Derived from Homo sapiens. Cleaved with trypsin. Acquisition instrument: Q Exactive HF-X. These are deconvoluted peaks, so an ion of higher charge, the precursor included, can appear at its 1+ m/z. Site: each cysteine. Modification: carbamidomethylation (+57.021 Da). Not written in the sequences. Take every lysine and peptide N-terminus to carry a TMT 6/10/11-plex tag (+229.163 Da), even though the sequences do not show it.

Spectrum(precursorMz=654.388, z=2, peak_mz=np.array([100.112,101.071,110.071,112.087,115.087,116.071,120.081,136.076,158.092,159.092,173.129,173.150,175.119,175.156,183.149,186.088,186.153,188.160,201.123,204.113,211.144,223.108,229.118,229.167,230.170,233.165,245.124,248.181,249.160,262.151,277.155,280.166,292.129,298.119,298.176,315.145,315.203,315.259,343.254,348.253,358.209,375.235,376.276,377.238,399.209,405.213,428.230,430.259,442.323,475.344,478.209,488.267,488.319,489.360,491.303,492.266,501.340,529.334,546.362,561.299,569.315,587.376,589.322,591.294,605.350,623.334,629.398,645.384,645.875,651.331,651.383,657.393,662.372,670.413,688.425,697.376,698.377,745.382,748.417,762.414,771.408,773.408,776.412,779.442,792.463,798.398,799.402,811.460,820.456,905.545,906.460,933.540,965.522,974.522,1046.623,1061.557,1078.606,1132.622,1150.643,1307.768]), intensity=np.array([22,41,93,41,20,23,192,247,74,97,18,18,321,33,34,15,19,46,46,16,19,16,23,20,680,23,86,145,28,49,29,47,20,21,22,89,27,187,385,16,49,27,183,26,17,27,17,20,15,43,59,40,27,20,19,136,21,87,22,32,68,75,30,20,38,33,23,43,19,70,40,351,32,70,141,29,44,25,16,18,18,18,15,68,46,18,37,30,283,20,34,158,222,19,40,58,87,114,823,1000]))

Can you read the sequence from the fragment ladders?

The 2+ precursor ion, m/z 654.388, has neutral mass 1306.761 Da.

The y series is read from the C-terminus and starts from water plus a proton (19.018):
y1 175.119: +156.101 = R
y2 262.151: +87.032 = S
y3 375.235: +113.084 = L/I
y4 488.319: +113.084 = L/I
y5 651.383: +163.064 = Y
y6 779.442: +128.059 = Q
y7 965.522: +186.080 = W
Gap between the last y ion and the whole peptide (MH+): 342.25 = L/I with the terminal +229.16

b series, read from the N-terminus, starting from a proton (1.007):
b1 343.254: +342.247 = L/I with the terminal +229.16
b2 529.334: +186.080 = W
b3 657.393: +128.059 = Q
b4 820.456: +163.063 = Y
b5 933.540: +113.084 = L/I
b6 1046.623: +113.083 = L/I
Step from the last b ion to MH+ less water: 243.14 = tentatively R + S, order unknown

The match is the peptide LWQYLLSR. Its calculated mass is 1306.760 Da. Caveat: nothing in these steps tells L from I.

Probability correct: 0.99
What each peak is: y1 (175.119), y2 (262.151), y3 (375.235), y4 (488.319), y5 (651.383), y6 (779.442), y7 (965.522), b1 (343.254), b2 (529.334), b3 (657.393), b4 (820.456), b5 (933.540), b6 (1046.623), y1-NH3 (158.092), y2-NH3 (245.124), y3-NH3 (358.209), y6-NH3 (762.414), a1 (315.259), a2 (501.340), a3 (629.398), a4 (792.463), a5 (905.545), precursor-H2O++ (645.384), precursor-NH3++ (645.875), precursor (1307.768), QYL internal (405.213), WQY internal (478.209), WQYL internal (591.294), immonium Q (101.071), immonium R-NH3 (112.087), immonium Y (136.076), immonium W (159.092), whole tag (230.170)